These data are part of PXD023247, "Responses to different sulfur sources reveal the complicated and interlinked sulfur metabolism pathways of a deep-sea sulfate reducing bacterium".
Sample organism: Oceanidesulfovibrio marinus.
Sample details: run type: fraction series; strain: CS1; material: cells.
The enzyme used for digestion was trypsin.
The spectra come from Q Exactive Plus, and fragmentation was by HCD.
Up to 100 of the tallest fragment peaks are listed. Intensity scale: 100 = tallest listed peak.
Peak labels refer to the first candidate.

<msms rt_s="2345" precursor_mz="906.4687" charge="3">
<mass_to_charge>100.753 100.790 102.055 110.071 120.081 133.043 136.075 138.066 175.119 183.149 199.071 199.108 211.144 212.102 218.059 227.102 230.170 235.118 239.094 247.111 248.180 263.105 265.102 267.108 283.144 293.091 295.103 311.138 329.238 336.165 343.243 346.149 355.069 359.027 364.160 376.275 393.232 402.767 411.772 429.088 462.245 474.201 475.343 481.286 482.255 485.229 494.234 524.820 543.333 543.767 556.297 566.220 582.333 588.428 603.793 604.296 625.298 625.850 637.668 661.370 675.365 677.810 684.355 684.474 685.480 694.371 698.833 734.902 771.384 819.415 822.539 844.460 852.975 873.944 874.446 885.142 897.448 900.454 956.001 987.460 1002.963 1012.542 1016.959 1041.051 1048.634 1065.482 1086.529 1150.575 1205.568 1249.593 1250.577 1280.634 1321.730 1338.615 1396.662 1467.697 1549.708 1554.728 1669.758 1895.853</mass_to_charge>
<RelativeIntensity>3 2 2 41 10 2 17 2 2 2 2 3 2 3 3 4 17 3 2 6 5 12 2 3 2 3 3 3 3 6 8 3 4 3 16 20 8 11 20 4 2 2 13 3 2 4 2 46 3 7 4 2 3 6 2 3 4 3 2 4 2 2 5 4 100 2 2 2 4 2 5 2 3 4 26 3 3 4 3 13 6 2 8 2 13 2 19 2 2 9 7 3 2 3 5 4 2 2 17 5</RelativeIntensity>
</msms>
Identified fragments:
mz,ion
376.275,y1 +K(tmt)
475.343,y2 +V
588.428,y3 +I
685.480,y4 +P
343.243,y4^2
822.539,y5 +H
411.772,y5^2
1048.634,y7 +PE
524.820,y7^2
582.333,y8^2 +D
625.850,y9^2 +S
1321.730,y10 +A
661.370,y10^2
734.902,y11^2 +F
393.232,b1 +(tmt)-Y
556.297,b2 +Y
684.355,b3 +Q
771.384,b4 +S
987.460,b6 +SE
1086.529,b7 +V
1249.593,b8 +Y
1396.662,b9 +F
1467.697,b10 +A
1554.728,b11 +S
1669.758,b12 +D
1895.853,b14 +PE
1016.959,b15^2 +H
1065.482,b16^2 +P
900.454,precursor-H2O^3
183.149,internal-PI-CO
199.108,internal-PE-CO
211.144,internal-PI
227.102,internal-PE
235.118,internal-HP
267.108,internal-EH
283.144,internal-YF-CO
311.138,internal-YF
346.149,internal-PEH-H2O
364.160,internal-PEH
102.055,immonium E
110.071,immonium H
120.081,immonium F
136.075,immonium Y
230.170,tag ion
Best hit: (tmt)-YYQSSEVYFASDPEHPIVK(tmt) [0.99]
Modified residues: a TMT 6/10/11-plex tag on the N-terminus and a TMT 6/10/11-plex tag on K19
Elemental formula: C121[13C]8H187N25[15N]2O37
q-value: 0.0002
Neutral mass: 2716.384 Da
Residues whose order the peaks leave open: S5-E6, P13-E14